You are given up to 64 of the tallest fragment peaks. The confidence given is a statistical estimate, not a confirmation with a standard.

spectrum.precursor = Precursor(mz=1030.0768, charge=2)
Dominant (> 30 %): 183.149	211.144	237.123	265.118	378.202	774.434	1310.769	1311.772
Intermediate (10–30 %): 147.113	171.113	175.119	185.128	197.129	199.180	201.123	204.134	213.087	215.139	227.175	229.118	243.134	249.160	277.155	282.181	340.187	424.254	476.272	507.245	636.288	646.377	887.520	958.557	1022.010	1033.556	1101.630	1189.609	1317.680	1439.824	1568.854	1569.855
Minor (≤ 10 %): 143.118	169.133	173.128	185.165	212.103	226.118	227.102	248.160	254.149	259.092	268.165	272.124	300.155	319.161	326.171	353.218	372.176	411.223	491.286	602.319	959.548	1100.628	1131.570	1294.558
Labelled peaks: 147.11 y1, 248.16 y2, 476.27 y4, 646.38 y6, 774.43 y8, 887.52 y9, 958.56 y10, 1100.63 y12, 1310.77 y14, 1568.85 y16, 265.12 b2, 378.20 b3, 491.29 b4, 602.32 b5-H2O, 237.12 a2, 143.12 int IG-CO, 171.11 int IG, 183.15 int PI-CO, 185.13 int IA, 197.13 int IT-H2O, 199.18 int LI-CO, 201.12 int ID-CO, 211.14 int PI, 215.14 int IT, 227.10 int EP, 227.18 int LI, 229.12 int ID, 243.13 int IE, 249.16 int YL-CO, 259.09 int EE, 277.16 int YL, 282.18 int PIA, 340.19 int EPI, 353.22 int PIAA, 372.18 int IEE, 411.22 int EPIA, 424.25 int PIAAA, 1101.63 y12 isotope, 1311.77 y14 isotope, 1569.86 y16 isotope
Suggested sequence: TYLIEEPIAAAIGAGIDITK 90%
Chemical formula: C94H155N21O30 | Calculated monoisotopic mass: 2058.1249 Da | Share of listed intensity explained: 79% | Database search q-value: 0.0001 | Observed mass: 2058.139 Da | Stretches of unproven order: T1-Y2, P7-I8, G13-A14, G15-I16, D17-I18

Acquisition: Recorded for this sample: organism: SEM1b microbial consortium (Ruminiclostridium thermocellum, Coprothermobacter proteolyticus, Methanothermobacter thermautotrophicus and others); material: cells from culture; medium: spruce cellulose medium; time: 13 h. Cleaved with trypsin. Mass spectrometer: Q Exactive. Fragmentation method: HCD.